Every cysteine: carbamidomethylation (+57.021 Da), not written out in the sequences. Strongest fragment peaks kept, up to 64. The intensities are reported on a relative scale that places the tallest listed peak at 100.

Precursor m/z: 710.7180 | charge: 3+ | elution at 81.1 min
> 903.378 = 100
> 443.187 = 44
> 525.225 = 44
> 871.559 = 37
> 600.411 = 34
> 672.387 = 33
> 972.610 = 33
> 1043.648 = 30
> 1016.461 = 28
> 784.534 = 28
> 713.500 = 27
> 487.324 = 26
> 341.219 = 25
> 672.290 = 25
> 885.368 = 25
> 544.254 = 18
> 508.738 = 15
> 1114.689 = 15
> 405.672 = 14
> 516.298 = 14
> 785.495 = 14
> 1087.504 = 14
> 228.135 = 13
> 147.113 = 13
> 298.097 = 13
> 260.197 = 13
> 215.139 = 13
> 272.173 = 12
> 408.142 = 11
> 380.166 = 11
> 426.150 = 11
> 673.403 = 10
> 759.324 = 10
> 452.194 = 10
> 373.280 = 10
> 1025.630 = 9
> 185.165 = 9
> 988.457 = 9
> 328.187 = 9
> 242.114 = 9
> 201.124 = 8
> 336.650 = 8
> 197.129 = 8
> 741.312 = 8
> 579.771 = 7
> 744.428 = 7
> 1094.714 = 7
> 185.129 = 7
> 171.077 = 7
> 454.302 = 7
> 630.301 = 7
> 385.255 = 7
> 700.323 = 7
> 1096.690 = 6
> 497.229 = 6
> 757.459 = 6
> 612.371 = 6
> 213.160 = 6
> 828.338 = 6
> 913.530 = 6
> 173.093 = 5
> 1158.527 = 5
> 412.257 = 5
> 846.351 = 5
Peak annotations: 147.113 = y1, 260.197 = y2, 373.280 = y3, 487.324 = y4, 600.411 = y5, 713.500 = y6, 784.534 = y7, 871.559 = y8, 972.610 = y9, 1043.648 = y10, 1114.689 = y11, 298.097 = b2, 426.150 = b3, 525.225 = b4, 672.290 = b5, 336.650 = b5++, 759.324 = b6, 380.166 = b6++, 846.351 = b7, 903.378 = b8, 452.194 = b8++, 1016.461 = b9, 508.738 = b9++, 1087.504 = b10, 544.254 = b10++, 1158.527 = b11, 579.771 = b11++, 630.301 = b12++, 1025.630 = y10-H2O, 1096.690 = y11-H2O, 408.142 = b3-H2O, 741.312 = b6-H2O, 828.338 = b7-H2O, 885.368 = b8-H2O, 443.187 = b8-H2O++, 700.323 = b14-H2O++, 497.229 = a4, 173.093 = int. AT, 185.129 = int. LA, 228.135 = int. QV, 341.219 = int. IIN, 412.257 = int. AIIN, 454.302 = int. IINL
Sequences that fit:
1. HCQVFSSGLAATSAIINLLK [confident]
Modified residues: only the fixed ones | Monoisotopic mass: 2129.1303 Da | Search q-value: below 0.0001
Looks chimeric with: LVDIENEFQQQLGVMIPR/3 at m/z 710.38, with 213.160 = b2, 272.173 = y2, 328.187 = b3, 385.255 = y3, 516.298 = y4, 672.387 = y6, 913.530 = y8

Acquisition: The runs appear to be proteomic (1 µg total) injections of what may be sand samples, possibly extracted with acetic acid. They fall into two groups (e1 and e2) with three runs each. Proteins were digested with trypsin. Which fragmentation method? HCD.